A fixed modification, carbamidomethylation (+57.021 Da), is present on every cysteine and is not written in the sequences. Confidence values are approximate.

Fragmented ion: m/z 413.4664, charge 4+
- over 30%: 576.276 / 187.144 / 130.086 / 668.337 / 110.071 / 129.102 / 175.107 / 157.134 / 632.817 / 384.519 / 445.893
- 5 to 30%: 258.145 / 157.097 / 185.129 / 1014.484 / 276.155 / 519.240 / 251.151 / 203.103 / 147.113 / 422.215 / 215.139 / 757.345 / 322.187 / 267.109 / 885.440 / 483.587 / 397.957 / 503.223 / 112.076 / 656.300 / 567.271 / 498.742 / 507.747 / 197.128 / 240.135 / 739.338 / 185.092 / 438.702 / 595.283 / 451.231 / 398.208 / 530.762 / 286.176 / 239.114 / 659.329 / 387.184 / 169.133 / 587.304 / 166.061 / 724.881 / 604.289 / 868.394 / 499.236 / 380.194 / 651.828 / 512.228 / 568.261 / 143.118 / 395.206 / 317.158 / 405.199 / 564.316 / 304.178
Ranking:
#1 TTLALHEKTHNEEK [very strong]
Mods: none | Elemental formula: C70H115N21O25 | Bond coverage: 12 of 13 | Neutral mass: 1649.836 Da
Fragment ions: 147.113 (y1), 276.155 (y2), 405.199 (y3), 519.240 (y4), 656.300 (y5), 757.345 (y6), 885.440 (y7), 1014.484 (y8), 507.747 (y8 2+), 576.276 (y9 2+), 384.519 (y9 3+), 632.817 (y10 2+), 422.215 (y10 3+), 668.337 (y11 2+), 445.893 (y11 3+), 724.881 (y12 2+), 483.587 (y12 3+), 203.103 (b2), 129.102 (y1-H2O), 130.086 (y1-NH3), 258.145 (y2-H2O), 387.184 (y3-H2O), 739.338 (y6-H2O), 498.742 (y8-H2O 2+), 499.236 (y8-NH3 2+), 567.271 (y9-H2O 2+), 659.329 (y11-H2O 2+), 185.092 (b2-H2O), 175.107 (a2), 157.134 (LA-CO internal), 185.129 (LA internal), 187.144 (TL-CO internal), 197.128 (TL-H2O internal), 215.139 (TL internal), 239.114 (TH internal), 251.151 (LH internal), 267.109 (HE internal), 286.176 (TLA internal), 322.187 (ALH internal), 380.194 (LHE internal), 395.206 (HEK internal), 451.231 (ALHE internal), 110.071 (immonium H)

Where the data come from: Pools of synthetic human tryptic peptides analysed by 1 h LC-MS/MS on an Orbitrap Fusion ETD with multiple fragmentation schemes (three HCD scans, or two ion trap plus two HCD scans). Conditions of this sample: run type: standard. Spectra were acquired by HCD fragmentation. Origin: chemical peptide synthesis.